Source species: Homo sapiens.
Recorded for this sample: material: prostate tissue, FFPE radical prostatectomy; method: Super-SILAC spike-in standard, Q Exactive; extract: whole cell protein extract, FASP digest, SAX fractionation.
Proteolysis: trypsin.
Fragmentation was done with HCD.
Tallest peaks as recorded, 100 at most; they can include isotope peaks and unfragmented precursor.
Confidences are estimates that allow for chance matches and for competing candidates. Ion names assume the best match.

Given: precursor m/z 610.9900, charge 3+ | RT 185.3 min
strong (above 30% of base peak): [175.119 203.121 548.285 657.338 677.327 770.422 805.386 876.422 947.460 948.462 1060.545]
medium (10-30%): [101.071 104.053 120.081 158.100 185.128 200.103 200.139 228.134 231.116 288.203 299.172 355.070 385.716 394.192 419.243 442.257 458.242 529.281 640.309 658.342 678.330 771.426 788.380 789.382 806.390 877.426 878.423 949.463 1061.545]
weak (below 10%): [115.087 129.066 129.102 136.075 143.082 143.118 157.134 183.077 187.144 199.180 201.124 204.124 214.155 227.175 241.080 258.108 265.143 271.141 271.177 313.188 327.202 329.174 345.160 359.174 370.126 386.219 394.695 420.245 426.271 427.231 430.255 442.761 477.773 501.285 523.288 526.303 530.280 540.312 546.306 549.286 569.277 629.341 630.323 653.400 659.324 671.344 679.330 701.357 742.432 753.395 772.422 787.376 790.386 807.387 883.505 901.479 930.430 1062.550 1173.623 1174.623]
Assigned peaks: 947.460 is y8, 203.121 is a2, 876.422 is y7, 948.462 is y8 13C, 677.327 is y5, 657.338 is b7, 770.422 is b8, 805.386 is y6, 1060.545 is y9, 175.119 is y1, 548.285 is y4, 877.426 is y7 13C, 200.103 is internal-AQ, 788.380 is y6-H2O 13C, 949.463 is y8 13C2, 231.116 is b2, 1061.545 is y9 13C, 104.053 is M immonium, 771.426 is b8 13C, 419.243 is y3, 678.330 is y5 13C, 185.128 is internal-IA, 288.203 is y2, 658.342 is b7 13C, 228.134 is internal-GGI, 299.172 is internal-GGIA, 806.390 is y6 13C, 458.242 is b5, 394.192 is y6-H2O++, 101.071 is Q immonium, 878.423 is y7 13C2, 529.281 is b6, 640.309 is b7-NH3, 789.382 is y6-H2O 13C2, 549.286 is y4 13C, 1062.550 is y9 13C2, 271.177 is y2-NH3, 313.188 is internal-IAQ, 1173.623 is y10, 772.422 is b8 13C2, 204.124 is a2 13C, 787.376 is y6-H2O, 143.082 is internal-AA, 930.430 is y8-NH3, 742.432 is a8, 199.180 is internal-II-CO, 530.280 is b6 13C, 394.695 is y6-H2O++ 13C, 629.341 is a7, 115.087 is internal-AA-CO, 807.387 is y6 13C2, 753.395 is b8-NH3, 157.134 is internal-IA-CO, 345.160 is b4, 883.505 is b9, 420.245 is y3 13C, 501.285 is a6, 1174.623 is y10 13C, 271.141 is internal-AAQ, 227.175 is internal-II, 258.108 is internal-QE, 679.330 is y5 13C2, 790.386 is y6-H2O 13C3, 327.202 is internal-VGGI, 426.271 is internal-IAQI
Rank 1: MVGGIAQIIAAQEEMLR picked at isotope +1
Probability correct: 0.90
Close rivals: n/a
Formula: C78H136N22O24S2
Theoretical neutral mass: 1828.9539 Da
Protein match: Talin-1 (TLN1, Q9Y490)
Protein's organism: Homo sapiens
Measured neutral mass: 1829.948 Da (M+1 peak)
Stretches of unproven order: M1-V2